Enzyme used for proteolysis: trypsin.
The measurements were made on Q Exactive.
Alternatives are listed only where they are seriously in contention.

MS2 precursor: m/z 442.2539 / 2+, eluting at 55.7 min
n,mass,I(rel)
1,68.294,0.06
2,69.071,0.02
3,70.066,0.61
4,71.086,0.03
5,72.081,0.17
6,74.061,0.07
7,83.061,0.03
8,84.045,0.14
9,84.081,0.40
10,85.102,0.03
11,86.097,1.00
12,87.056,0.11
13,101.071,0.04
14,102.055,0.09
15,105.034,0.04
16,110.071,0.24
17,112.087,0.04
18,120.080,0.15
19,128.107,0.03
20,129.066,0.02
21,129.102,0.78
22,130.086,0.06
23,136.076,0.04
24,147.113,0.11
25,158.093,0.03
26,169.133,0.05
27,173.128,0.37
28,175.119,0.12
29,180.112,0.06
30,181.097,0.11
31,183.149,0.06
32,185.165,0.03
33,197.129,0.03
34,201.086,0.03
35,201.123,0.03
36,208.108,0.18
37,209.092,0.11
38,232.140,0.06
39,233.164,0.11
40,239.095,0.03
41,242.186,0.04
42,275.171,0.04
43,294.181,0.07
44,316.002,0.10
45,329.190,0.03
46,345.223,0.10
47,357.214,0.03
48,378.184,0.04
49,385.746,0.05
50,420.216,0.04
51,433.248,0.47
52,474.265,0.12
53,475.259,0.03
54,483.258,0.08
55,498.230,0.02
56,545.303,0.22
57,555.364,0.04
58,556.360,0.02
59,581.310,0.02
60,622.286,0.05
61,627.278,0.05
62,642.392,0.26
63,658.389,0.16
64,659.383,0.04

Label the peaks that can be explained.
175.119 y1+ +R | 232.140 y2+ +G | 345.223 y3+ +I | 474.265 y4+ +E | 545.303 y5+ +A | 658.389 y6+ +I | 158.093 y1-NH3+ | 208.108 b2-H2O+ | 209.092 b2-NH3+ | 101.071 a1+ | 433.248 precursor-H2O++ | 201.086 int AE | 70.066 Imm-P | 84.045 Imm-E-H2O | 86.097 Imm-L/I | 102.055 Imm-E | 112.087 Imm-R-NH3

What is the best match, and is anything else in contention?
#1 QPIAEIGR	secure